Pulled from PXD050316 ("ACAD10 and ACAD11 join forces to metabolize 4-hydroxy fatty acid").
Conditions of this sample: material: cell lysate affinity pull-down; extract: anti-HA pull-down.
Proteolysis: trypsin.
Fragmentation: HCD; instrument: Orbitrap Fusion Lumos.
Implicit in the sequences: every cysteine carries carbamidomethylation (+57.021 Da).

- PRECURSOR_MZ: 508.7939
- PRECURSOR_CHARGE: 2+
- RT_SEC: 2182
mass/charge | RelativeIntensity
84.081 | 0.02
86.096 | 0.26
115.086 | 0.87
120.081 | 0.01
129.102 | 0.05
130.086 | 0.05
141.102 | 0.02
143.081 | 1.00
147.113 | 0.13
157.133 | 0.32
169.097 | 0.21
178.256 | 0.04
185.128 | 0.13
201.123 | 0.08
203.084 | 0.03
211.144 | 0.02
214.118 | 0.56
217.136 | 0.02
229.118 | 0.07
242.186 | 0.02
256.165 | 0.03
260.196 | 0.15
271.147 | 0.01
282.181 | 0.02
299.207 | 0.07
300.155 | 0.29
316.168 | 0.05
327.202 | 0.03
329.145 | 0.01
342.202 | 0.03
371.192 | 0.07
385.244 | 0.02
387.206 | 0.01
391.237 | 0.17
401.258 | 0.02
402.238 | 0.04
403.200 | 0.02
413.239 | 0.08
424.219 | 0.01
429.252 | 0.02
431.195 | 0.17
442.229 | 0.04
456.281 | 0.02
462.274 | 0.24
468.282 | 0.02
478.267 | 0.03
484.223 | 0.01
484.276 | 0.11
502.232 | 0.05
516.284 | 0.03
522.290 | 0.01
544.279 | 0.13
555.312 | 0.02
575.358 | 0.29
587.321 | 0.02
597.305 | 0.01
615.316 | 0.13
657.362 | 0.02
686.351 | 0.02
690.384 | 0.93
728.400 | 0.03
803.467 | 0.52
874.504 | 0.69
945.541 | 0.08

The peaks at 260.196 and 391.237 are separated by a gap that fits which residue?
The spacing of 131.041 matches methionine (M), whose residue mass is 131.040.

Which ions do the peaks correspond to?
147.113 = y(1), 260.196 = y(2), 391.237 = y(3), 462.274 = y(4), 575.358 = y(5), 690.384 = y(6), 803.467 = y(7), 402.238 = y(7)²⁺, 874.504 = y(8), 945.541 = y(9), 143.081 = b(2), 214.118 = b(3), 327.202 = b(4), 442.229 = b(5), 555.312 = b(6), 129.102 = y(1)-H2O, 130.086 = y(1)-NH3, 242.186 = y(2)-H2O, 424.219 = b(5)-H2O, 115.086 = a(2), 299.207 = a(4), 157.133 = AL-CO internal, 185.128 = AL internal, 201.123 = LD-CO internal, 203.084 = AM internal, 229.118 = LD internal, 256.165 = AAL internal, 300.155 = ALD internal, 316.168 = IAM internal, 342.202 = LDI internal, 371.192 = AALD internal, 413.239 = ALDI internal, 429.252 = IAMI internal, 431.195 = DIAM internal, 84.081 = K-NH3 immonium, 86.096 = L/I immonium

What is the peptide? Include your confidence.
1. AAALDIAMIK, probability 0.99

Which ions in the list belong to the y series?
y1, y2, y3, y4, y5, y6, y7, y8 and y9.

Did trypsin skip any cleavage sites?
Missed sites: 0.